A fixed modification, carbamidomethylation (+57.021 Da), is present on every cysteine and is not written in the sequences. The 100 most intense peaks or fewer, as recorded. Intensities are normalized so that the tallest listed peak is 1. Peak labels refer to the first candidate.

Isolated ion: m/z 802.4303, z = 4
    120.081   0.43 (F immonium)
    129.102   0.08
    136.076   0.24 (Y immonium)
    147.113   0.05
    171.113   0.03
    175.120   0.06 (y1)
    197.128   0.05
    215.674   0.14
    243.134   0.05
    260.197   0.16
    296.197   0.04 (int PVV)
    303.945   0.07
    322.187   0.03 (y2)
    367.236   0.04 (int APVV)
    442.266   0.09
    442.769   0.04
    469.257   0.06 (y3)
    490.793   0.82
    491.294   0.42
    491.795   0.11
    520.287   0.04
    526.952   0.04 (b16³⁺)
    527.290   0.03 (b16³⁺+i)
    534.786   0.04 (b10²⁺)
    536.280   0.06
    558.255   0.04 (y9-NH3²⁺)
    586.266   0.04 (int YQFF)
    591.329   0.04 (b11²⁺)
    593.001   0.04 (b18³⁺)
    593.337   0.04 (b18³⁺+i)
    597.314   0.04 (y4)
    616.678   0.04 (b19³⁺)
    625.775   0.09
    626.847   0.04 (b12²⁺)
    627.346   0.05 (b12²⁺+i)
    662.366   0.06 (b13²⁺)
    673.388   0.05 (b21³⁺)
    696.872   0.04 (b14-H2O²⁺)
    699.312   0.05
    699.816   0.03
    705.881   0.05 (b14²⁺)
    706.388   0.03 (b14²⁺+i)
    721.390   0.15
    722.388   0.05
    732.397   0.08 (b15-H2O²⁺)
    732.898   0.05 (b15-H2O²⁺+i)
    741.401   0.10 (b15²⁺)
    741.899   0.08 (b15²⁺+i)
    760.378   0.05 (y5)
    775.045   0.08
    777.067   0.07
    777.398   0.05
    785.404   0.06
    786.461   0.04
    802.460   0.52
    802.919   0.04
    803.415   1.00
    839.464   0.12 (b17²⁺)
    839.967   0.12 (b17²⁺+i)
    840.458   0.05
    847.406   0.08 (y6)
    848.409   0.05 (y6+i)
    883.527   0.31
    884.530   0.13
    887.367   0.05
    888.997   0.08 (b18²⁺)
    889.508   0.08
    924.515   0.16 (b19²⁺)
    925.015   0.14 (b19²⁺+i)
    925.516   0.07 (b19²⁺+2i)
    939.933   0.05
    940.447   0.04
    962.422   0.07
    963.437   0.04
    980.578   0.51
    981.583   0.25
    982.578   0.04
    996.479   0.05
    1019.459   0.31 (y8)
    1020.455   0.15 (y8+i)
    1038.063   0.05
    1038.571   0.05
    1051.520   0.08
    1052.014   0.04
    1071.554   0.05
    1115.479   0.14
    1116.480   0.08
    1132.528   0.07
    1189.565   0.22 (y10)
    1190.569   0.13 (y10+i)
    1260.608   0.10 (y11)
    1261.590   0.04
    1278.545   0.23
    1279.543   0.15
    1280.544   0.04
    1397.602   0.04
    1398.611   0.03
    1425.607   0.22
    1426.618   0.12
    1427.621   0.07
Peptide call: MKYPHLVAGALAASAPVVAVAGLGDSYQFFR
Estimated confidence: near certain
Monoisotopic mass: 3205.6747 Da
Explained intensity: 33%
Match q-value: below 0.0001
Species: Mus musculus
Precursor neutral mass: 3205.692 Da
Stretches of unproven order: M1-A10, G22-L23, G24-D25
Probable co-eluting peptide: FSEAEHWLDYFPPLAVQDLK (3+), giving y1 at 147.113; y2 at 260.197; y8 at 883.527; b7 at 887.367; y9 at 980.578; b9 at 1115.479; b10 at 1278.545; b11 at 1425.607

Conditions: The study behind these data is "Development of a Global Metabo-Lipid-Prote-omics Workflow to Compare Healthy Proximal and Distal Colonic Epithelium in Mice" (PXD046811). The sample was prepared from Mus musculus. Sample details: genotype: wild type; health: healthy. Digest: trypsin. Spectra were acquired by HCD fragmentation; the instrument was Q Exactive HF-X.